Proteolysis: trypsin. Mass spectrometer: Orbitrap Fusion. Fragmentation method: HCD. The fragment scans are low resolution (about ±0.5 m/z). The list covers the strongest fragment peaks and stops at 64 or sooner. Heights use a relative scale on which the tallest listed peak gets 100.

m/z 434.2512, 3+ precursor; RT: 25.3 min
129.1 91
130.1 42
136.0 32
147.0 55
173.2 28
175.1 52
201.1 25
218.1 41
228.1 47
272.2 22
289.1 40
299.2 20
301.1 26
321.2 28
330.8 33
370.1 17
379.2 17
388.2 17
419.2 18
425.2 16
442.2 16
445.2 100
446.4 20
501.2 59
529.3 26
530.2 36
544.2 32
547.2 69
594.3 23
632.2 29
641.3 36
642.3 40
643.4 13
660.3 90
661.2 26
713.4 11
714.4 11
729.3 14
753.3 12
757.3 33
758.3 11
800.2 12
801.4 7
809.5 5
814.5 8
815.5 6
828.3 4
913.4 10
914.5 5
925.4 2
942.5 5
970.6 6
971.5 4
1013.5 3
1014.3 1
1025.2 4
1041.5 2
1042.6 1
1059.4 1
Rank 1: IQRFDPVGVAAK (99%)
Chemical formula: C59H97N17O16
Precursor error: +1.4 ppm
Measured neutral mass: 1299.732 Da
Interpreted peaks: 445.2: y5; 129.1: y1-H2O; 660.3: b5; 147.0: y1; 218.1: y2; 289.1: y3; 642.3: b5-H2O; 641.3: y7; 530.2: y10²⁺; 330.8: b5²⁺; 757.3: b6; 544.2: y6; 321.2: y7²⁺; 661.2: b5 iso1; 201.1: y2-NH3; 594.3: y11²⁺; 446.4: y5 iso1; 379.2: b6²⁺ or y8²⁺; 388.2: y4; 643.4: b5-H2O iso1; 758.3: b6 iso1; 913.4: b8; 914.5: b8 iso1; 1041.5: y10-H2O; 1042.6: y10-H2O iso1